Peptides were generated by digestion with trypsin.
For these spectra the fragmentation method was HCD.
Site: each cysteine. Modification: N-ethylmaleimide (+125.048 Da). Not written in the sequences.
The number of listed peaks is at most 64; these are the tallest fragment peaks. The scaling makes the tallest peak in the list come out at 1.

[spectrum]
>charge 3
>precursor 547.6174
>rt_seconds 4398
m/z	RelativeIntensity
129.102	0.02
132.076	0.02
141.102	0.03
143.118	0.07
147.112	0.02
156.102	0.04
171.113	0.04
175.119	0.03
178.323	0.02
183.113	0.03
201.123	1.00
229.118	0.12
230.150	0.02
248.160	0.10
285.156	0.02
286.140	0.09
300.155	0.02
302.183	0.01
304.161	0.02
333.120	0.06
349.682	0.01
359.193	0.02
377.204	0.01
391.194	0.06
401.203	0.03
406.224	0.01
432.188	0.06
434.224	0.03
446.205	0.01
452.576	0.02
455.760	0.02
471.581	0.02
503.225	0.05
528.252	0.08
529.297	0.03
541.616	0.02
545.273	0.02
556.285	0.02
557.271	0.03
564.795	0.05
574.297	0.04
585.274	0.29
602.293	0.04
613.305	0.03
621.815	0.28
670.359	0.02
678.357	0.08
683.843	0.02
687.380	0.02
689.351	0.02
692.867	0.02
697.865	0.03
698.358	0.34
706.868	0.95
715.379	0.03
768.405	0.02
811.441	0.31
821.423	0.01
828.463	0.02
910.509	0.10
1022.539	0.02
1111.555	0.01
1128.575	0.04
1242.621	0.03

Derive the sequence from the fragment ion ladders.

The precursor, m/z 547.6174 with charge state 3+, has neutral mass 1639.830 Da.

y series from the C-terminal end, starting value H2O + H+ (19.018):
y1 175.119: +156.101 = R
y2 304.161: +129.042 = E
y3 391.194: +87.033 = S
y4 528.252: +137.058 = H
y5 585.274: +57.022 = G
y6 698.358: +113.084 = L/I
y7 811.441: +113.083 = L/I
y8 910.509: +99.068 = V
y? 1128.575: +218.066 = a gap that could be A + M(+15.99), or M + S
y? 1242.621: +114.046 = N
Subtracting the last y ion from MH+: 398.22 = an unread stretch

b series, read from the N-terminus, starting from a proton (1.007):
b2 229.118: +228.111 = a gap that could be D + L/I, or E + V, or M + P
b3 286.140: +57.022 = G

From b 286.140, y 1242.621 and the neutral mass: 113.08 = L/I

The steps fix [gap 228.111]GLN[gap 218.066]VLLGHSER, where a mass stands for residues that they leave open. I and L are not distinguished.

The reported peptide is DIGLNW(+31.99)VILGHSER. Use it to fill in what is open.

228.111: DI, 228.111 by calculation
218.066: W(+31.99), 218.069 by calculation
Calculated mass 1639.832 Da; observed 1639.830 Da.

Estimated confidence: 90%
Fragment ions:
175.119	y1
304.161	y2
391.194	y3
528.252	y4
585.274	y5
698.358	y6
349.682	y6^2
811.441	y7
406.224	y7^2
910.509	y8
455.760	y8^2
1128.575	y9
564.795	y9^2
1242.621	y10
621.815	y10^2
678.357	y11^2
452.576	y11^3
706.868	y12^2
471.581	y12^3
229.118	b2
286.140	b3
1111.555	y9-NH3
556.285	y9-NH3^2
613.305	y10-NH3^2
697.865	y12-H2O^2
201.123	a2
541.616	precursor-H2O^3
143.118	IG-CO internal
171.113	IG internal
285.156	GLN internal
333.120	NW(+31.99) internal
432.188	NW(+31.99)V internal
446.205	LNW(+31.99) internal
503.225	GLNW(+31.99) internal
545.273	LNW(+31.99)V internal